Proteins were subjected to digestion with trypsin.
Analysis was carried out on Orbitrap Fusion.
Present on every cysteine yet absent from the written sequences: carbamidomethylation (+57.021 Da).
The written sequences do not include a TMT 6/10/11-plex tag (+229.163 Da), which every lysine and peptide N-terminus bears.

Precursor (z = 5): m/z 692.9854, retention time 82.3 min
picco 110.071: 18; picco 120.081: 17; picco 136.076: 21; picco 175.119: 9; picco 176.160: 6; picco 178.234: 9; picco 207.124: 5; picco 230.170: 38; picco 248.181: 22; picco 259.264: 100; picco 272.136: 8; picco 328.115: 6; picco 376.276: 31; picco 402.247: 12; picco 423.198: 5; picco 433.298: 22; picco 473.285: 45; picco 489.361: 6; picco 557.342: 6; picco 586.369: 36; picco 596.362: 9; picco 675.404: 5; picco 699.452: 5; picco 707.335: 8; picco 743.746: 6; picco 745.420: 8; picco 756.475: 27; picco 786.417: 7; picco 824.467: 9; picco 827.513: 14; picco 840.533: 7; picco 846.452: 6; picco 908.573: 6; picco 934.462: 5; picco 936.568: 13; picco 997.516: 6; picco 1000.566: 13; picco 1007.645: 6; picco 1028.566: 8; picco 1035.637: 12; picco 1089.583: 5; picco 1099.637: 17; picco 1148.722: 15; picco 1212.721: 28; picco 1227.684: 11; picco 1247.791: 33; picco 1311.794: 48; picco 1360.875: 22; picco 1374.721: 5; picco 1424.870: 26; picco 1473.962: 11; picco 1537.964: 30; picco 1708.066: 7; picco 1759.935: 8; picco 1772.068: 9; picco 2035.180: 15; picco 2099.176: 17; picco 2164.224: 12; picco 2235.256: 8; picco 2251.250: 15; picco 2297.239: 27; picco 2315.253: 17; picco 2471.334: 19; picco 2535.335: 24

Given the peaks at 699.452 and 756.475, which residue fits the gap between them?
The residue mass of glycine (G) is 57.021, which matches the gap of 57.023.

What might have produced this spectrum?
M[Oxidation]KEHVLVILPHPDDESYGVAGLIALNR, probability 0.99

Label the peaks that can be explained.
110.071 Imm-H, 136.076 Imm-Y, 175.119 y1, 230.170 intact tag, 272.136 y2-17, 328.115 int PDD, 402.247 y3, 473.285 y4, 586.369 y5, 699.452 y6, 756.475 y7, 827.513 y8, 936.568 b4-64, 1000.566 b4, 1035.637 b5-64, 1099.637 b5, 1148.722 b6-64, 1212.721 b6, 1247.791 b7-64, 1311.794 b7, 1360.875 b8-64, 1424.870 b8, 1473.962 b9-64, 1537.964 b9, 1708.066 b11-64, 1772.068 b11, 2035.180 b14-64, 2099.176 b14, 2164.224 b15-64, 2251.250 b16-64, 2297.239 b16-18, 2315.253 b16, 2471.334 b18-64, 2535.335 b18

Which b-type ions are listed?
b4, b5, b6, b7, b8, b9, b11, b14, b16 and b18.